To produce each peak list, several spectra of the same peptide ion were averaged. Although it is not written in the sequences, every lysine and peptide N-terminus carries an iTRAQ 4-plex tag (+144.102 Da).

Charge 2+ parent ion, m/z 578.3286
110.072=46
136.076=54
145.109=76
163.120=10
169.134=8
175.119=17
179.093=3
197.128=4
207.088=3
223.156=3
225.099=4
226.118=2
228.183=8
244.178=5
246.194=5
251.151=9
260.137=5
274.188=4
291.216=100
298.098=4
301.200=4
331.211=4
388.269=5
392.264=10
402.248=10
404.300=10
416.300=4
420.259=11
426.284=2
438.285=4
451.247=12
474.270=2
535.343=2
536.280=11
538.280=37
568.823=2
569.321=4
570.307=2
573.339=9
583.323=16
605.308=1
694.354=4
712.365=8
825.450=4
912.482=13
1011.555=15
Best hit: VSLEYEK 0.99
Calculated monoisotopic mass: 1154.6427 Da
Share of listed intensity explained: 57%
Stretches of unproven order: none
Assignments:
110.072=46 "unassigned"
136.076=54 "imm Y"
145.109=76 "tag ion"
163.120=10 "unassigned"
169.134=8 "unassigned"
175.119=17 "unassigned"
179.093=3 "unassigned"
197.128=4 "unassigned"
207.088=3 "unassigned"
223.156=3 "unassigned"
225.099=4 "unassigned"
226.118=2 "unassigned"
228.183=8 "unassigned"
244.178=5 "b1+"
246.194=5 "unassigned"
251.151=9 "unassigned"
260.137=5 "unassigned"
274.188=4 "y1-NH3+"
291.216=100 "y1+"
298.098=4 "unassigned"
301.200=4 "unassigned"
331.211=4 "b2+"
388.269=5 "unassigned"
392.264=10 "unassigned"
402.248=10 "y2-H2O+"
404.300=10 "unassigned"
416.300=4 "a3+"
420.259=11 "y2+"
426.284=2 "b3-H2O+"
438.285=4 "unassigned"
451.247=12 "unassigned"
474.270=2 "unassigned"
535.343=2 "unassigned"
536.280=11 "unassigned"
538.280=37 "unassigned"
568.823=2 "unassigned"
569.321=4 "parent-H2O++"
570.307=2 "unassigned"
573.339=9 "b4+"
583.323=16 "y3+"
605.308=1 "unassigned"
694.354=4 "y4-H2O+"
712.365=8 "y4+"
825.450=4 "y5+"
912.482=13 "y6+"
1011.555=15 "unassigned"

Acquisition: The sample material stems from Plasmodium falciparum. The experiment used HCD for fragmentation.